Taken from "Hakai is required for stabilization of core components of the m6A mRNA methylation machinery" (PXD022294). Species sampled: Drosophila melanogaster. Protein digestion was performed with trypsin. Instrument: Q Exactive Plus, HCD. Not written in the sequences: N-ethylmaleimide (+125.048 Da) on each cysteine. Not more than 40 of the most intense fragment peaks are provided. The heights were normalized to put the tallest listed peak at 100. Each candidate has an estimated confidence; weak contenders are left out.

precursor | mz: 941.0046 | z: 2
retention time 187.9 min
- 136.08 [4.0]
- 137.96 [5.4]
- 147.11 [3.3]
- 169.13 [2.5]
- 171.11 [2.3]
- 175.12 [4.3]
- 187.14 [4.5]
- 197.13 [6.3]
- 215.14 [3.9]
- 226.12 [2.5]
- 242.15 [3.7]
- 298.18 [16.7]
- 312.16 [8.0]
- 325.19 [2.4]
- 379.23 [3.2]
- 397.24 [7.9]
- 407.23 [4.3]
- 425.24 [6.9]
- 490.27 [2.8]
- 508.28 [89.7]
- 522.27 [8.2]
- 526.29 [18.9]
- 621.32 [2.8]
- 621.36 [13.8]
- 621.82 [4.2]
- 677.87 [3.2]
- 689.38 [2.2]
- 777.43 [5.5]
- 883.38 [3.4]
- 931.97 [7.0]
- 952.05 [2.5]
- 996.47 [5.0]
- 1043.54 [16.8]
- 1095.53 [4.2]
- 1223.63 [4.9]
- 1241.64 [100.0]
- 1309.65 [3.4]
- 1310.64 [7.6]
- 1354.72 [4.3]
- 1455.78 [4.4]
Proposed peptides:
  TPVQTIVFSDLTVEGFK - high
PTMs: none
Calculated monoisotopic mass: 1879.9931 Da
Intensity explained: 36%
Cleavages seen: 5 of 16
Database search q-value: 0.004
Residues whose order the peaks leave open: T1-V3, V7-F16
Identified fragments: 147.11 = y(1), 1241.64 = y(11), 621.32 = y(11)++, 1354.72 = y(12), 677.87 = y(12)++, 1455.78 = y(13), 298.18 = b(3), 1223.63 = y(11)-H2O, 171.11 = a(2), 325.19 = int(PVQ), 621.82 = y(11)++ iso1